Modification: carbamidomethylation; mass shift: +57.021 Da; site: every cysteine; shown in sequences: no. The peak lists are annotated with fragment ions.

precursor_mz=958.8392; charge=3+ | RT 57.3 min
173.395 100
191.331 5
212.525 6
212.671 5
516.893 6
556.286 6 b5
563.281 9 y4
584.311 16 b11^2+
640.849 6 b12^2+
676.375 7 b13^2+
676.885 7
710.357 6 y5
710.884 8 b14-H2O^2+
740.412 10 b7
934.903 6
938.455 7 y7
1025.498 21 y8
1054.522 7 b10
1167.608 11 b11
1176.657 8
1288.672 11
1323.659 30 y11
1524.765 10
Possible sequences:
1. RANDVAIADQLLASIGQISDIFWETK (very likely)
Modified residues: none
Molecular formula: C128H204N34O41
Error: +1.2 ppm
Intensity explained: 47%
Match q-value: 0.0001
Taxon: Ferrimicrobium acidiphilum
Residues the ladder does not order: R1-V5, A6-I7, A8-Q10, S14-I15, G16-I18, D20-I21, W23-K26

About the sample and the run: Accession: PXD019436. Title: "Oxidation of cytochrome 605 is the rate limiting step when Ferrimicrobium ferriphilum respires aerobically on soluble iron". In terms of species, the sample is from Ferrimicrobium acidiphilum DSM 19497. Conditions of this sample: run type: fraction series; strain: DSM 19497; material: cells; fraction: basic reverse phase fraction 06. The proteins underwent trypsin digestion. Fragment spectra were generated by HCD and measured on Orbitrap Fusion.